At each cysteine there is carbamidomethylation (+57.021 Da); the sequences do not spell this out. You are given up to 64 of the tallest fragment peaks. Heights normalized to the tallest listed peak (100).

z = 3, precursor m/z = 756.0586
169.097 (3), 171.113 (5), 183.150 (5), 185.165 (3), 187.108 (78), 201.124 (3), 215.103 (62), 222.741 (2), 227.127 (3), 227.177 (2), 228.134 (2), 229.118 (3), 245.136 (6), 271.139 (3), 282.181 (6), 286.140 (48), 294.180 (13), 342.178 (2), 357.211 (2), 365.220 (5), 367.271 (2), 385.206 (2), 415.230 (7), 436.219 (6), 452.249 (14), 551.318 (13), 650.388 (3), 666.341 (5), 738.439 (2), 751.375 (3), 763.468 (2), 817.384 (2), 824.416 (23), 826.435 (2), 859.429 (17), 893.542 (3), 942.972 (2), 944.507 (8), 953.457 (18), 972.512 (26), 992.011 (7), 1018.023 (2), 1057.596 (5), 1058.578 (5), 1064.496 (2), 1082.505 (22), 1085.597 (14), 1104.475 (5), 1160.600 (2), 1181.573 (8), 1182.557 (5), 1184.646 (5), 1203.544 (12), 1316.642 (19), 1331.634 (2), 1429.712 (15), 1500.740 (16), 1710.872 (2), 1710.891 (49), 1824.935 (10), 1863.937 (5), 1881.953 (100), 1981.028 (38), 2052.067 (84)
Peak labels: no ion series assigned
Putative IDs: unassigned
Measured neutral mass: 2265.154 Da

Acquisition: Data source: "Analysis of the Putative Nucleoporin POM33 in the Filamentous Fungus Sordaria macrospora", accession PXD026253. The material is from Sordaria macrospora. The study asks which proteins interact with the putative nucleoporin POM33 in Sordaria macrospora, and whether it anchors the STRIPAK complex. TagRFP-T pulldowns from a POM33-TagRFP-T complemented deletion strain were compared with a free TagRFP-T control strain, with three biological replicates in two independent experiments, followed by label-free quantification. Sample conditions: material: mycelium; medium: biomalt maize medium (BMM), liquid; time: 3 days growth; extract: anti-TagRFP-T pulldown, in-gel tryptic digest. Protease: trypsin. The peptides were measured on Q Exactive HF. Fragments with a clear isotope pattern were recalculated as singly charged ions.